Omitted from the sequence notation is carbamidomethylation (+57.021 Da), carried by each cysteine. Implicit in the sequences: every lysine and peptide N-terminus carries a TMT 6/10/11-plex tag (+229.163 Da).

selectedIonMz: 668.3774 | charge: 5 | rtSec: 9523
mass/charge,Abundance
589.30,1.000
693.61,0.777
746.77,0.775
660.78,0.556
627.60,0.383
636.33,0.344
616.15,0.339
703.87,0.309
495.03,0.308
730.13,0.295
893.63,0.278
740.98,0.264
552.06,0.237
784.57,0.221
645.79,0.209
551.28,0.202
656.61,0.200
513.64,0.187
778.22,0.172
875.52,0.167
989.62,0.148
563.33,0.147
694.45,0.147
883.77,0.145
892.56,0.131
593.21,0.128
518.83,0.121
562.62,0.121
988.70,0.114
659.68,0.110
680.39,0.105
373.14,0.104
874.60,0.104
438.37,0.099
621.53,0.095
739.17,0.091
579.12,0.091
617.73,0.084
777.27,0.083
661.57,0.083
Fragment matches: 563.33 y(9)(2+) | 693.61 y(11)(2+) +NF | 589.30 y(15)(3+) | 627.60 y(16)(3+) +D | 703.87 y(18)(3+) +EV | 746.77 y(19)(3+) +E | 784.57 y(20)(3+) +L | 988.70 b(8) | 616.15 b(10)(2+) +LE | 513.64 b(3) or y(8)(2+) | 660.78 b(4) or y(17)(3+)
First choice: IIGFGSALLEEVDPNPANFVGAGIIHTK (prob. 99%)
PTMs: only the fixed ones; Elemental formula: C148[13C]8H247N35[15N]2O43; Cleavages seen: 7 of 27; Organism: Homo sapiens; Precursor neutral mass: 3336.851 Da; Residues whose order the peaks leave open: I1-L8, E11-V12, P14-A17, N18-F19, V20-K28

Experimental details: Species of origin: Homo sapiens. Sample conditions: fraction: 5. Proteolytic enzyme: trypsin. Acquisition details: instrument Orbitrap Fusion Lumos, fragmentation CID. Fragment m/z values are accurate only to about 0.5.